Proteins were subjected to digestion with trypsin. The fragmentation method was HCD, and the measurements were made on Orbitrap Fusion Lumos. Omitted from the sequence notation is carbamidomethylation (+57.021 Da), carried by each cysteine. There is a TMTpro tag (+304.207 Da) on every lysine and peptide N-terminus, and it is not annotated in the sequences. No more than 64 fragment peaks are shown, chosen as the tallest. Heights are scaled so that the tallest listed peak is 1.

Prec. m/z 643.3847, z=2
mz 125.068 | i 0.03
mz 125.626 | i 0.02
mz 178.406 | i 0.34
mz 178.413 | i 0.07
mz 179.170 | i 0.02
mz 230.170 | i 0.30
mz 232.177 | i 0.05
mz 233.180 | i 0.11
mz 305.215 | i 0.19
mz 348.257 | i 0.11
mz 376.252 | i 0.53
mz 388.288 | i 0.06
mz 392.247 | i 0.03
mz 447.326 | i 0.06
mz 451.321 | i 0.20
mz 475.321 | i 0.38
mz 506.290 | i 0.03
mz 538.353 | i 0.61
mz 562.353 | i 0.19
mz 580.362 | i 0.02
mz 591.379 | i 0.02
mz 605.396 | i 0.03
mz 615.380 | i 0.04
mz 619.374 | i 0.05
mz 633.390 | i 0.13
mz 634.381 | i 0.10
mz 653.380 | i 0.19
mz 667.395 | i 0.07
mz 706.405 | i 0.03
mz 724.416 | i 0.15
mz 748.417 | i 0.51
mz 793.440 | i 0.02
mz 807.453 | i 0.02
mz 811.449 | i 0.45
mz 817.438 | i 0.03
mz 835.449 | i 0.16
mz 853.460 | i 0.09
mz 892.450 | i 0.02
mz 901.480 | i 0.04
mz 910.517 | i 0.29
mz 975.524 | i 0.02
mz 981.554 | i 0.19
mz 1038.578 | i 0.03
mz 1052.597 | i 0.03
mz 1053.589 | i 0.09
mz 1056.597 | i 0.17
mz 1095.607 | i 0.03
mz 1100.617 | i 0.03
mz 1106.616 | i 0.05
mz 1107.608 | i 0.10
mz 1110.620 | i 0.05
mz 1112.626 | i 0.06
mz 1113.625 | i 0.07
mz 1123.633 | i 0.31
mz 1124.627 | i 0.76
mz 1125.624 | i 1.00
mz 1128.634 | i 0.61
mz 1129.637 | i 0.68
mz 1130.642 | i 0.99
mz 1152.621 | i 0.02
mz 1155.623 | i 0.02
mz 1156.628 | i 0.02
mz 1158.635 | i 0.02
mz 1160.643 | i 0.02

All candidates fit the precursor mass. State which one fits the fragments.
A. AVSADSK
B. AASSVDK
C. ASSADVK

A; AVSADSK. b and y ion matches: 12 for A, 4 for B and 4 for C.

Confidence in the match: confident, 99%
Ion assignments:
- tag ion, 305.215
- a1, 348.257
- b1, 376.252
- a2, 447.326
- y1, 451.321
- b2, 475.321
- y2, 538.353
- b3, 562.353
- a4, 605.396
- b4-H2O, 615.380
- b4, 633.390
- precursor-H2O^2, 634.381
- y3, 653.380
- y4-H2O, 706.405
- y4, 724.416
- b5, 748.417
- y5-H2O, 793.440
- a6, 807.453
- y5, 811.449
- b6-H2O, 817.438
- b6, 835.449
- y6, 910.517